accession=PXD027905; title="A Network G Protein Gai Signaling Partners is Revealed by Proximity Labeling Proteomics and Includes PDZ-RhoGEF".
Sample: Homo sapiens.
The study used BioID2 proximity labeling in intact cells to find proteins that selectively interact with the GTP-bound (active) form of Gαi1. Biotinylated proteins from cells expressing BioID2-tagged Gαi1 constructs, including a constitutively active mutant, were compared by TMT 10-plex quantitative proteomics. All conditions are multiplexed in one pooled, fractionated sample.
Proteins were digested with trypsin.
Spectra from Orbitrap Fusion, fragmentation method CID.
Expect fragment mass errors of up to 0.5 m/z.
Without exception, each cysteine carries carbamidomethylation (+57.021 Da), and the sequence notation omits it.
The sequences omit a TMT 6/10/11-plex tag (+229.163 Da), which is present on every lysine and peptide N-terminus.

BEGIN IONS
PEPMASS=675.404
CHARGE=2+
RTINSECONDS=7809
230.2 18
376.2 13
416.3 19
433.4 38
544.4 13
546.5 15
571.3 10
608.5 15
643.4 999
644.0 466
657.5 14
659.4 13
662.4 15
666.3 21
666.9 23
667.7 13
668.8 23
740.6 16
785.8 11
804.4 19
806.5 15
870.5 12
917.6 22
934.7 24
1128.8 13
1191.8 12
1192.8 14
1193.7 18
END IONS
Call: WQM[Oxidation]LIGK
ID confidence: highly likely, 90%
Could also be: nothing close
PTMs: oxidation on M3; Formula: C57[13C]8H106N12[15N]2O14S; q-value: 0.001; From protein: Zinc finger CCCH-type antiviral protein 1 (ZC3HAV1, Q7Z2W4); Location: 538-544; Protein's organism: Homo sapiens; Residues whose order the peaks leave open: Q2-I5, G6-K7
Fragment assignments: 433.4 [y2 +GK]; 934.7 [y6]; 666.3 [precursor-18^2]